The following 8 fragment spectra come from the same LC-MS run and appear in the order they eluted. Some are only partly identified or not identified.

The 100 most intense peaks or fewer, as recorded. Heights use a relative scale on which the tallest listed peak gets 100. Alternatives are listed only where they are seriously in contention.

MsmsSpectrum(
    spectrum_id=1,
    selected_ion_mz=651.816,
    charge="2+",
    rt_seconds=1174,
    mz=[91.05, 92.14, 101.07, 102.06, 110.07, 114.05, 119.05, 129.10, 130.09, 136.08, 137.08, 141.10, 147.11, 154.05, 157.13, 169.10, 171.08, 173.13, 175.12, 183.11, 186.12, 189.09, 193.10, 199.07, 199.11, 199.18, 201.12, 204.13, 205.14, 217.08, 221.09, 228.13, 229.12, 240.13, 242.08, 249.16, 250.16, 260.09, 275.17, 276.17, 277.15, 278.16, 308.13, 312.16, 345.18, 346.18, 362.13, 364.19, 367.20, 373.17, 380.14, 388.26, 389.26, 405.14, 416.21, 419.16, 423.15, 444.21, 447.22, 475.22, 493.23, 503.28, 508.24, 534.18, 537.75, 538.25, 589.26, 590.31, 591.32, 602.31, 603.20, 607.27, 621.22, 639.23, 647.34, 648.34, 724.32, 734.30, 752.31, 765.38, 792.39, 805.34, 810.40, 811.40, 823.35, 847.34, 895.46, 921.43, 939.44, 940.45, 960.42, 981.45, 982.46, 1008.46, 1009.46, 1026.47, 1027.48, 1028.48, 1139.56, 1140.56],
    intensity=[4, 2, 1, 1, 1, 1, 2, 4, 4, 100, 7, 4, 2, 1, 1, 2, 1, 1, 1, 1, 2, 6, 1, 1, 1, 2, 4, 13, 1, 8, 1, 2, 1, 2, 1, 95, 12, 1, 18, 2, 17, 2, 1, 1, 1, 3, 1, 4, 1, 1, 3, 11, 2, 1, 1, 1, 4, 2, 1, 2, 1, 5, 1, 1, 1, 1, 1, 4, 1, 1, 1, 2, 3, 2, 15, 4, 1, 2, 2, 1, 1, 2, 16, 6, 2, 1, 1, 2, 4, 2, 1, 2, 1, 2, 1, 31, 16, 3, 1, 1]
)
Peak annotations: none made
Peptide candidates: no peptide assigned

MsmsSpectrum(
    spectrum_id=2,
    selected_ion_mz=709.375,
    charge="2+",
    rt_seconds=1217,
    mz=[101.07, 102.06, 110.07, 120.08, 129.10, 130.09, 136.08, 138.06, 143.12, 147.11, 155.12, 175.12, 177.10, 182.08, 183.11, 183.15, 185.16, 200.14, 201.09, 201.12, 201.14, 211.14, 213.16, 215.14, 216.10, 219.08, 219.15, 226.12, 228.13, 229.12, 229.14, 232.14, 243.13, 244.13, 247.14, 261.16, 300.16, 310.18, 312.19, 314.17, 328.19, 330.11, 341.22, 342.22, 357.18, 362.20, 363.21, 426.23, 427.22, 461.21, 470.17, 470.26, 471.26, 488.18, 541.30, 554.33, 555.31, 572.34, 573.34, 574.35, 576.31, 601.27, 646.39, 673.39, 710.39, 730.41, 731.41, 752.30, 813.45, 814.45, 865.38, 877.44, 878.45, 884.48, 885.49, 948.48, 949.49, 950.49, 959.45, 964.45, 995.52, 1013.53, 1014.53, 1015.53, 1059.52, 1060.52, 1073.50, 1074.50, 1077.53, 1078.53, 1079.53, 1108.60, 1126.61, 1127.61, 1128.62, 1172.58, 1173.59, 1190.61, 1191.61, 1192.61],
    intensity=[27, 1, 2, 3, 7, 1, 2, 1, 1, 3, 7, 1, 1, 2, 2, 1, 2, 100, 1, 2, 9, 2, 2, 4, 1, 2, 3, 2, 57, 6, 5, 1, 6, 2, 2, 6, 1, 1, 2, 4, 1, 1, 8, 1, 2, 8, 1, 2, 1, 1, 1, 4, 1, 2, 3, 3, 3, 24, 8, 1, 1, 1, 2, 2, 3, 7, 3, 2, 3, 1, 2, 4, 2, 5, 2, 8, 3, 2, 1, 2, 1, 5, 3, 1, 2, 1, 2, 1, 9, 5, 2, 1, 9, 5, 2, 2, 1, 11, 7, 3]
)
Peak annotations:
* 147.11 = y1
* 261.16 = y2
* 362.20 = y3
* 572.34 = y5
* 673.39 = y6
* 730.41 = y7
* 877.44 = y8
* 948.48 = y9
* 1077.53 = y10
* 1190.61 = y11
* 228.13 = b2
* 341.22 = b3
* 470.26 = b4
* 541.30 = b5
* 129.10 = y1-H2O
* 130.09 = y1-NH3
* 244.13 = y2-NH3
* 554.33 = y5-H2O
* 555.31 = y5-NH3
* 813.45 = y8-CH4SO
* 884.48 = y9-CH4SO
* 1013.53 = y10-CH4SO
* 1059.52 = y10-H2O
* 1126.61 = y11-CH4SO
* 101.07 = a1
* 200.14 = a2
* 183.15 = internal-PL-CO
* 185.16 = internal-VI-CO
* 201.09 = internal-EA
* 211.14 = internal-PL
* 213.16 = internal-VI
* 215.14 = internal-LT
* 216.10 = internal-TN
* 219.08 = internal-AM(ox)
* 243.13 = internal-IE
* 312.19 = internal-TPL
* 314.17 = internal-IEA
* 426.23 = internal-PLTN
* 461.21 = internal-IEAM(ox)
* 102.06 = imm E
* 201.14 = a2 isotope
* 229.14 = b2 isotope
* 342.22 = b3 isotope
* 363.21 = y3 isotope
* 471.26 = b4 isotope
* 573.34 = y5 isotope
* 574.35 = y5 2nd isotope
* 731.41 = y7 isotope
* 814.45 = y8-CH4SO isotope
* 878.45 = y8 isotope
* 885.49 = y9-CH4SO isotope
* 949.49 = y9 isotope
* 950.49 = y9 2nd isotope
* 1014.53 = y10-CH4SO isotope
* 1015.53 = y10-CH4SO 2nd isotope
* 1060.52 = y10-H2O isotope
* 1078.53 = y10 isotope
* 1079.53 = y10 2nd isotope
* 1127.61 = y11-CH4SO isotope
* 1128.62 = y11-CH4SO 2nd isotope
* 1191.61 = y11 isotope
* 1192.61 = y11 2nd isotope
Peptide candidates:
#1 (cam)-AVIEAM(ox)GTPLTNK (70%)

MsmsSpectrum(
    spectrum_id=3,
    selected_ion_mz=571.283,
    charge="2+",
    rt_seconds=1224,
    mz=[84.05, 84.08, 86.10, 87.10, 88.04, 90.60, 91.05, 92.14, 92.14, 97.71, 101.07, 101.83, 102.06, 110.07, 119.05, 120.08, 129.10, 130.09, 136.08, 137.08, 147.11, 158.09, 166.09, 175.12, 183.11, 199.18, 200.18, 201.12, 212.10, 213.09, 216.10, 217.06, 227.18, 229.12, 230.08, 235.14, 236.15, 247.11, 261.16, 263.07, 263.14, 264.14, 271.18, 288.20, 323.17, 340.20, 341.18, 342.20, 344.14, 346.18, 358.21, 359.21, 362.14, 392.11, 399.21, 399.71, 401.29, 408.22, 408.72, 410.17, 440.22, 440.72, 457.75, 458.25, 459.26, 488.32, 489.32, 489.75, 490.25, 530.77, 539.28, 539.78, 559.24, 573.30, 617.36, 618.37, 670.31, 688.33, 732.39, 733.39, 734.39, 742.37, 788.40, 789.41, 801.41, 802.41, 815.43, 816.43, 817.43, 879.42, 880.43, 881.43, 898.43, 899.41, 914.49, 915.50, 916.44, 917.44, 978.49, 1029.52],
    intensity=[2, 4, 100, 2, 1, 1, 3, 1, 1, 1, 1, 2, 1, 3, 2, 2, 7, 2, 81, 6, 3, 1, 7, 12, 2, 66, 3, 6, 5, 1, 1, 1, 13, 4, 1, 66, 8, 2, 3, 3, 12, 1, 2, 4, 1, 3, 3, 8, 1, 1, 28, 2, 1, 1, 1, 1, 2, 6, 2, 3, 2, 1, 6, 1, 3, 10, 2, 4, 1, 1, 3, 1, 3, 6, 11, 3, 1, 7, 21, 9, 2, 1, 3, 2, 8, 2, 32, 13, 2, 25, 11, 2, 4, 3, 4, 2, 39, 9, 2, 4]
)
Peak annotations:
* 175.12 = y1
* 288.20 = y2
* 401.29 = y3
* 488.32 = y4
* 617.36 = y5
* 732.39 = y6
* 879.42 = y7
* 440.22 = y7 2+
* 978.49 = y8
* 489.75 = y8 2+
* 263.14 = b2
* 410.17 = b3
* 158.09 = y1-NH3
* 271.18 = y2-NH3
* 815.43 = y7-CH4SO
* 408.22 = y7-CH4SO 2+
* 914.49 = y8-CH4SO
* 457.75 = y8-CH4SO 2+
* 346.18 = b3-CH4SO
* 235.14 = a2
* 539.28 = parent-CH4SO 2+
* 183.11 = internal-SL-H2O
* 199.18 = internal-LI-CO
* 201.12 = internal-SL
* 227.18 = internal-LI
* 247.11 = internal-VM(ox)
* 263.07 = internal-M(ox)D
* 362.14 = internal-VM(ox)D
* 392.11 = internal-M(ox)DE
* 84.05 = imm E-H2O
* 86.10 = imm L/I
* 88.04 = imm D
* 102.06 = imm E
* 136.08 = imm Y
* 87.10 = imm L/I isotope
* 137.08 = imm Y isotope
* 200.18 = internal-LI-CO isotope
* 236.15 = a2 isotope
* 264.14 = b2 isotope
* 408.72 = y7-CH4SO 2+ isotope
* 440.72 = y7 2+ isotope
* 458.25 = y8-CH4SO 2+ isotope
* 489.32 = y4 isotope
* 490.25 = y8 2+ isotope
* 539.78 = parent-CH4SO 2+ isotope
* 618.37 = y5 isotope
* 733.39 = y6 isotope
* 734.39 = y6 2nd isotope
* 816.43 = y7-CH4SO isotope
* 817.43 = y7-CH4SO 2nd isotope
* 880.43 = y7 isotope
* 881.43 = y7 2nd isotope
* 915.50 = y8-CH4SO isotope
Peptide candidates:
#1 YVM(ox)DESLIR (99%)
PTMs: oxidation on M3 | Calculated mass: 1140.5485 Da | Protein's organism: Acetivibrio thermocellus | Residues the ladder does not order: none

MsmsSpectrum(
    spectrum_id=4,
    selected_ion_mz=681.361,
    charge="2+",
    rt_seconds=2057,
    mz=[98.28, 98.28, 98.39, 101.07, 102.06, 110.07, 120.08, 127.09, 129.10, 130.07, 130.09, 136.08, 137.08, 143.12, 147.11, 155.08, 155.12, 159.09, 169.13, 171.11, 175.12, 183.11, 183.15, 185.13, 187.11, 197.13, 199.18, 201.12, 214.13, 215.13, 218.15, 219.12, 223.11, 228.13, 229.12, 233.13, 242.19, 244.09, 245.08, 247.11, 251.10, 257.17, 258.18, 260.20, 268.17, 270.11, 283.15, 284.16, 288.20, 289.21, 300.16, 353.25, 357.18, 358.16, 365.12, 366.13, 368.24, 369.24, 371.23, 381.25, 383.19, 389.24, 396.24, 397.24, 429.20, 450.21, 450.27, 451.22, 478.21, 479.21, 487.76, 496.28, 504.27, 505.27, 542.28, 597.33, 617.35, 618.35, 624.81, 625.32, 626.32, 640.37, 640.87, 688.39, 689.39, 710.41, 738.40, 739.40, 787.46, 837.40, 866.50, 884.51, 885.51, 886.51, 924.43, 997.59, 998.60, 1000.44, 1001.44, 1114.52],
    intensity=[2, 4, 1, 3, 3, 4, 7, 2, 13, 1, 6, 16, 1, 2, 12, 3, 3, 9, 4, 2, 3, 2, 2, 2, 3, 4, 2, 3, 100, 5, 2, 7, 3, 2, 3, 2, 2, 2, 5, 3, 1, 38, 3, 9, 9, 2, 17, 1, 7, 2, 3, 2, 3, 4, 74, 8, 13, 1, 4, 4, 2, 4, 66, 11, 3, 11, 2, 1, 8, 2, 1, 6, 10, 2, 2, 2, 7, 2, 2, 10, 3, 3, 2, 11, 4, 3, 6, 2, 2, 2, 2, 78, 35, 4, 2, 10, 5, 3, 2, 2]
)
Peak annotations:
* 147.11 = y1
* 260.20 = y2
* 389.24 = y3
* 504.27 = y4
* 617.35 = y5
* 688.39 = y6
* 787.46 = y7
* 884.51 = y8
* 997.59 = y9
* 214.13 = b2
* 365.12 = b3
* 478.21 = b4
* 129.10 = y1-H2O
* 130.09 = y1-NH3
* 242.19 = y2-H2O
* 371.23 = y3-H2O
* 866.50 = y8-H2O
* 450.21 = a4
* 143.12 = internal-VA-CO
* 169.13 = internal-PV-CO
* 171.11 = internal-VA
* 185.13 = internal-AL
* 197.13 = internal-PV
* 201.12 = internal-LD-CO
* 229.12 = internal-LD
* 245.08 = internal-DE
* 268.17 = internal-PVA
* 300.16 = internal-ALD
* 358.16 = internal-LDE
* 381.25 = internal-LPVA
* 429.20 = internal-ALDE
* 496.28 = internal-PVALD
* 625.32 = internal-PVALDE
* 102.06 = imm E
* 215.13 = b2 isotope
* 366.13 = b3 isotope
* 451.22 = a4 isotope
* 479.21 = b4 isotope
* 505.27 = y4 isotope
* 618.35 = y5 isotope
* 626.32 = internal-PVALDE isotope
* 689.39 = y6 isotope
* 885.51 = y8 isotope
* 886.51 = y8 2nd isotope
* 998.60 = y9 isotope
Peptide candidates:
#1 RGC(triox)LPVALDELK (85%)
PTMs: trioxidation on C3 | Calculated mass: 1360.7021 Da | Protein's organism: Acetivibrio thermocellus | Residues the ladder does not order: R1-G2

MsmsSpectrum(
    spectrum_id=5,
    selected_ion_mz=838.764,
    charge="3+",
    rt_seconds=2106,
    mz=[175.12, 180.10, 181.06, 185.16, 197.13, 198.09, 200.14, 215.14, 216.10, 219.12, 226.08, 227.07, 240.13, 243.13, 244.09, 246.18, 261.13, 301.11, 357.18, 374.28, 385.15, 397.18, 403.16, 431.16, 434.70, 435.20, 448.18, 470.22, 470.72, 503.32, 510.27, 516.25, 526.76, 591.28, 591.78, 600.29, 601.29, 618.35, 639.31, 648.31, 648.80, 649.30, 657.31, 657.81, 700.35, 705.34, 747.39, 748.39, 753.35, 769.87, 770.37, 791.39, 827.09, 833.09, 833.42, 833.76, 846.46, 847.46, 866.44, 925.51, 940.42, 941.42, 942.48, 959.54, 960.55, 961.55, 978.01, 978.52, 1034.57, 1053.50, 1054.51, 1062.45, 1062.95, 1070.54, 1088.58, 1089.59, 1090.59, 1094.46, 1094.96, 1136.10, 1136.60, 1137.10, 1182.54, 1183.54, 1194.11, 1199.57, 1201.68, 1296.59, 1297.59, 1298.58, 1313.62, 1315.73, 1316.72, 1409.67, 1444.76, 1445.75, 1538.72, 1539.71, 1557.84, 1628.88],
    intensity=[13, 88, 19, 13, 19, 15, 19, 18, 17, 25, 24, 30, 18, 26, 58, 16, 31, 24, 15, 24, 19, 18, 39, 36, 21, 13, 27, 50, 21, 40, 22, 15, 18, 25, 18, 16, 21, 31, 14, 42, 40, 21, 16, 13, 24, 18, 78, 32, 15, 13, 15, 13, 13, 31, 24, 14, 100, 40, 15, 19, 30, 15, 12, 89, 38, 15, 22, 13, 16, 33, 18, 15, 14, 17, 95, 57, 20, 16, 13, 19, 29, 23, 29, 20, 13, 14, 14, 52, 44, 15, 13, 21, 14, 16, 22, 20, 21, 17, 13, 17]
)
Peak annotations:
* 246.18 = y2
* 374.28 = y3
* 503.32 = y4
* 618.35 = y5
* 747.39 = y6
* 846.46 = y7
* 959.54 = y8
* 1088.58 = y9
* 1444.76 = y12
* 1557.84 = y13
* 1628.88 = y14
* 1136.10 = y20 2+
* 244.09 = b2
* 301.11 = b3
* 448.18 = b4
* 1199.57 = b11
* 600.29 = b11 2+
* 1313.62 = b12
* 657.31 = b12 2+
* 226.08 = b2-H2O
* 227.07 = b2-NH3
* 431.16 = b4-NH3
* 434.70 = b8-H2O 2+
* 940.42 = b9-NH3
* 470.22 = b9-H2O 2+
* 1053.50 = b10-NH3
* 526.76 = b10-H2O 2+
* 1182.54 = b11-NH3
* 591.28 = b11-H2O 2+
* 1296.59 = b12-NH3
* 648.31 = b12-H2O 2+
* 1409.67 = b13-NH3
* 705.34 = b13-NH3 2+
* 1538.72 = b14-NH3
* 216.10 = a2
* 833.09 = parent-NH3 3+
* 197.13 = internal-IT-H2O
* 215.14 = internal-IT
* 243.13 = internal-IE
* 357.18 = internal-IEN
* 397.18 = internal-TSHA
* 435.20 = b8-H2O 2+ isotope
* 470.72 = b9-H2O 2+ isotope
* 591.78 = b11-H2O 2+ isotope
* 648.80 = b12-H2O 2+ isotope
* 649.30 = b12-H2O 2+ 2nd isotope
* 657.81 = b12 2+ isotope
* 748.39 = y6 isotope
* 833.42 = parent-NH3 3+ isotope
* 833.76 = parent-NH3 3+ 2nd isotope
* 847.46 = y7 isotope
* 941.42 = b9-NH3 isotope
* 960.55 = y8 isotope
* 961.55 = y8 2nd isotope
* 1054.51 = b10-NH3 isotope
* 1089.59 = y9 isotope
* 1090.59 = y9 2nd isotope
* 1136.60 = y20 2+ isotope
* 1137.10 = y20 2+ 2nd isotope
* 1183.54 = b11-NH3 isotope
* 1297.59 = b12-NH3 isotope
* 1298.58 = b12-NH3 2nd isotope
* 1445.75 = y12 isotope
* 1539.71 = b14-NH3 isotope
Peptide candidates:
#1 QDGFITSHAIENIELVEDEKVK (99%)
PTMs: none | Calculated mass: 2513.2649 Da | Protein's organism: Acetivibrio thermocellus | Residues the ladder does not order: Q1-D2, I5-H8, V21-K22

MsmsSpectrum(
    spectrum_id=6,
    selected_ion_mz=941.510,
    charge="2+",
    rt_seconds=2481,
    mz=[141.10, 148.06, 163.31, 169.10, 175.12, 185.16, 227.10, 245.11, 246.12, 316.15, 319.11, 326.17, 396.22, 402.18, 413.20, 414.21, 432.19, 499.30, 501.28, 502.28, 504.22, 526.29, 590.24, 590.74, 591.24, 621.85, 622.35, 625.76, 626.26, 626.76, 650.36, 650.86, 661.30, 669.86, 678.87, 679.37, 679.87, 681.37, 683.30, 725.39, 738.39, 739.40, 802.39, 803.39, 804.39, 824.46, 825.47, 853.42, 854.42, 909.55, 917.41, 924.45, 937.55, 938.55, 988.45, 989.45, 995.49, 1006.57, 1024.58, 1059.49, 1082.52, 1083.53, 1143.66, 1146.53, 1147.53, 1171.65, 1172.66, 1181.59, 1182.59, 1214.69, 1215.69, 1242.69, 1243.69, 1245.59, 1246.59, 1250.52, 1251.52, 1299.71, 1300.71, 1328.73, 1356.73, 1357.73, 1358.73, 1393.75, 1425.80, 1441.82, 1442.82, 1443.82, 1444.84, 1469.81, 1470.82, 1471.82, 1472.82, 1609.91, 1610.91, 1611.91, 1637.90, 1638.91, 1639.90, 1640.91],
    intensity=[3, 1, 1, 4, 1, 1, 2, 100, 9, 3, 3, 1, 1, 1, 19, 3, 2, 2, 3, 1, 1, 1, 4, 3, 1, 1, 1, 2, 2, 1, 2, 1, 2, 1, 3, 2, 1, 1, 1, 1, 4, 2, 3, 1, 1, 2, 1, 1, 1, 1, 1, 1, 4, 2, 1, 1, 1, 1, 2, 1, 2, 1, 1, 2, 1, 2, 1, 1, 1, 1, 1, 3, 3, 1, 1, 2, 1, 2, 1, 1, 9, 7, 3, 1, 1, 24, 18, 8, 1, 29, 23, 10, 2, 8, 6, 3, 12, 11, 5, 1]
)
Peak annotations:
* 148.06 = y1
* 245.11 = y2
* 316.15 = y3
* 413.20 = y4
* 526.29 = y5
* 499.30 = b4
* 725.39 = b6
* 824.46 = b7
* 937.55 = b8
* 1024.58 = b9
* 1171.65 = b10
* 1242.69 = b11
* 621.85 = b11 2+
* 1299.71 = b12
* 650.36 = b12 2+
* 1356.73 = b13
* 678.87 = b13 2+
* 1469.81 = b14
* 1637.90 = b16
* 227.10 = y2-H2O
* 326.17 = b3-NH3
* 1006.57 = b9-H2O
* 669.86 = b13-H2O 2+
* 909.55 = a8
* 1143.66 = a10
* 1214.69 = a11
* 1328.73 = a13
* 1441.82 = a14
* 1609.91 = a16
* 141.10 = internal-PA-CO
* 169.10 = internal-PA
* 246.12 = y2 isotope
* 414.21 = y4 isotope
* 622.35 = b11 2+ isotope
* 650.86 = b12 2+ isotope
* 679.37 = b13 2+ isotope
* 679.87 = b13 2+ 2nd isotope
* 825.47 = b7 isotope
* 938.55 = b8 isotope
* 1172.66 = b10 isotope
* 1215.69 = a11 isotope
* 1243.69 = b11 isotope
* 1300.71 = b12 isotope
* 1357.73 = b13 isotope
* 1358.73 = b13 2nd isotope
* 1442.82 = a14 isotope
* 1443.82 = a14 2nd isotope
* 1444.84 = a14 3rd isotope
* 1470.82 = b14 isotope
* 1471.82 = b14 2nd isotope
* 1472.82 = b14 3rd isotope
* 1610.91 = a16 isotope
* 1611.91 = a16 2nd isotope
* 1638.91 = b16 isotope
* 1639.90 = b16 2nd isotope
* 1640.91 = b16 3rd isotope
Peptide candidates:
#1 LTQRPEVISFAGGLPAPE (99%)
PTMs: none | Calculated mass: 1880.9996 Da | Protein's organism: Tepidimicrobium xylanilyticum | Residues the ladder does not order: L1-R4, P5-E6

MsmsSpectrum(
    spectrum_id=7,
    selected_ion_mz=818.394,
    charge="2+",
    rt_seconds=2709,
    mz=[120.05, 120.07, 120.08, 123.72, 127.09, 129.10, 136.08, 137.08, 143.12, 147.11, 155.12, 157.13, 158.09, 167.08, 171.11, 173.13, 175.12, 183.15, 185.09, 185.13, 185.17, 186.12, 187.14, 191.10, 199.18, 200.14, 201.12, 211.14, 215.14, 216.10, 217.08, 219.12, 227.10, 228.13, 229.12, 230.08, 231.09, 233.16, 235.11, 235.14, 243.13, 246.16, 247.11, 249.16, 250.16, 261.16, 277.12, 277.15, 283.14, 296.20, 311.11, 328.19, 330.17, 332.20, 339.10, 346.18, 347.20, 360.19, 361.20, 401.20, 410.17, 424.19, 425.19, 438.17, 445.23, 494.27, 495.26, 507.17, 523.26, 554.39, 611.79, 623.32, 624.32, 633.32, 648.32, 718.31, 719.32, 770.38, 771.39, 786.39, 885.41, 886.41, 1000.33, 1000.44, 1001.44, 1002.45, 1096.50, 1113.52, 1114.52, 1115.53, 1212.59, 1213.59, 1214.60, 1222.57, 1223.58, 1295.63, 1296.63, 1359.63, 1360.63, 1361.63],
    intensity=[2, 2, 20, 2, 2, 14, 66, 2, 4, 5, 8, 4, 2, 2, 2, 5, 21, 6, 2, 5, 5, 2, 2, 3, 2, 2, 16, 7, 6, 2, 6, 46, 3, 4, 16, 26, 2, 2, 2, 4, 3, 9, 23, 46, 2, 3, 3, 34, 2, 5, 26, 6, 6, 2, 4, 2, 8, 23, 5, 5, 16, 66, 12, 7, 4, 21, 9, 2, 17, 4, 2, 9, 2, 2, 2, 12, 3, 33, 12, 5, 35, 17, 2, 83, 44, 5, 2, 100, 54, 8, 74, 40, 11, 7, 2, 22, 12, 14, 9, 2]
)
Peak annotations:
* 175.12 = y1
* 246.16 = y2
* 347.20 = y3
* 494.27 = y4
* 623.32 = y5
* 770.38 = y6
* 885.41 = y7
* 1000.44 = y8
* 1113.52 = y9
* 1212.59 = y10
* 1359.63 = y11
* 277.15 = b2
* 424.19 = b3
* 523.26 = b4
* 158.09 = y1-NH3
* 1096.50 = y9-NH3
* 1295.63 = y11-CH4SO
* 360.19 = b3-CH4SO
* 249.16 = a2
* 495.26 = a4
* 786.39 = parent-CH4SO 2+
* 201.12 = internal-ID-CO
* 219.12 = internal-M(ox)V-CO
* 229.12 = internal-ID
* 247.11 = internal-M(ox)V
* 277.12 = internal-FE
* 311.11 = internal-YM(ox)
* 328.19 = internal-VID
* 410.17 = internal-YM(ox)V
* 507.17 = internal-DDFE
* 120.08 = imm F
* 136.08 = imm Y
* 137.08 = imm Y isotope
* 250.16 = a2 isotope
* 361.20 = b3-CH4SO isotope
* 425.19 = b3 isotope
* 624.32 = y5 isotope
* 771.39 = y6 isotope
* 886.41 = y7 isotope
* 1001.44 = y8 isotope
* 1002.45 = y8 2nd isotope
* 1114.52 = y9 isotope
* 1115.53 = y9 2nd isotope
* 1213.59 = y10 isotope
* 1214.60 = y10 2nd isotope
* 1296.63 = y11-CH4SO isotope
* 1360.63 = y11 isotope
* 1361.63 = y11 2nd isotope
Peptide candidates:
#1 IYM(ox)VIDDFEFTAR (99%)
PTMs: oxidation on M3 | Calculated mass: 1634.7650 Da | Protein's organism: Acetivibrio thermocellus | Residues the ladder does not order: I1-Y2

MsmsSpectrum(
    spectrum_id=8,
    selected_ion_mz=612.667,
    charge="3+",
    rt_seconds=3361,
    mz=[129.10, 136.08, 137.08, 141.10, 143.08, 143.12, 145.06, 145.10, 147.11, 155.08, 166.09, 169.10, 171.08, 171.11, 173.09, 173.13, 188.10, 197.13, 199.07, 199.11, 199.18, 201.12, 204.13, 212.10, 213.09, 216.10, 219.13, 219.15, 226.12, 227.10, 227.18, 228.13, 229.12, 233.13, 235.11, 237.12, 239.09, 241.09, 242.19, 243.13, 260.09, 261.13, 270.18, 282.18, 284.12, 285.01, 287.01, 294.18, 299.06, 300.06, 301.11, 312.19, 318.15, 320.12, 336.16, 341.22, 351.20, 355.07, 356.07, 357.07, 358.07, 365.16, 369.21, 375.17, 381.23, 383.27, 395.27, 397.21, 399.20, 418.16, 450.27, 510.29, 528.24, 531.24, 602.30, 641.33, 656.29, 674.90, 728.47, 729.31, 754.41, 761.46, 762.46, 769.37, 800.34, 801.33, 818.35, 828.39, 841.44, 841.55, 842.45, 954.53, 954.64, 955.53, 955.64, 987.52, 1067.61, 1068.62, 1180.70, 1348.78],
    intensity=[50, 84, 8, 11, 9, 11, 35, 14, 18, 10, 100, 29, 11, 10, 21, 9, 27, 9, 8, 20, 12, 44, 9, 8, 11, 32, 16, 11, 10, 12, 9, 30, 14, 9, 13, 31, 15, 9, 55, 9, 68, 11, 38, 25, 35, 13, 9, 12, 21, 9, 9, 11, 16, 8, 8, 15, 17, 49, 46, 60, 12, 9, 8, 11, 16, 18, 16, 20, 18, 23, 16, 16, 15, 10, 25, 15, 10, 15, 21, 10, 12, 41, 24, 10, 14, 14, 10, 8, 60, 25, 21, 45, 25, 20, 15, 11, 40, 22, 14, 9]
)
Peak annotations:
* 147.11 = y1
* 204.13 = y2
* 351.20 = y3
* 450.27 = y4
* 282.18 = y5 2+
* 761.46 = y7
* 381.23 = y7 2+
* 261.13 = b2
* 375.17 = b3
* 602.30 = b5
* 828.39 = b7
* 129.10 = y1-H2O
* 197.13 = b2-CH4SO
* 233.13 = a2
* 762.46 = y7 isotope
Peptide candidates:
#1 M(ox)INLNPEFVPTIVFGK with an M+1 precursor (90%)
PTMs: oxidation on M1 | Calculated mass: 1833.9699 Da | Protein's organism: Acetivibrio thermocellus | Residues the ladder does not order: M1-I2, L4-N5, P6-E7, F8-V9, P10-T11

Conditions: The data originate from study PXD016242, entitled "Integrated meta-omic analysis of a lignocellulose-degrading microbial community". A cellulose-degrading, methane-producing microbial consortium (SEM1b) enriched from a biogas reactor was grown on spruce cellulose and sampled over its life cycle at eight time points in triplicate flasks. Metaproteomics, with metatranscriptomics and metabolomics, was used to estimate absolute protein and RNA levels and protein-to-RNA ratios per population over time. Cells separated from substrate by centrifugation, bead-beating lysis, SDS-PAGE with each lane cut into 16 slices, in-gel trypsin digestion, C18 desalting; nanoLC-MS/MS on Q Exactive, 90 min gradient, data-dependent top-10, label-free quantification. Sample conditions: organism: SEM1b microbial consortium (Ruminiclostridium thermocellum, Coprothermobacter proteolyticus, Methanothermobacter thermautotrophicus and others); material: cells from culture; medium: spruce cellulose medium; time: 38 h. The protease here was trypsin. Peptides were fragmented with HCD and the spectra were recorded on Q Exactive.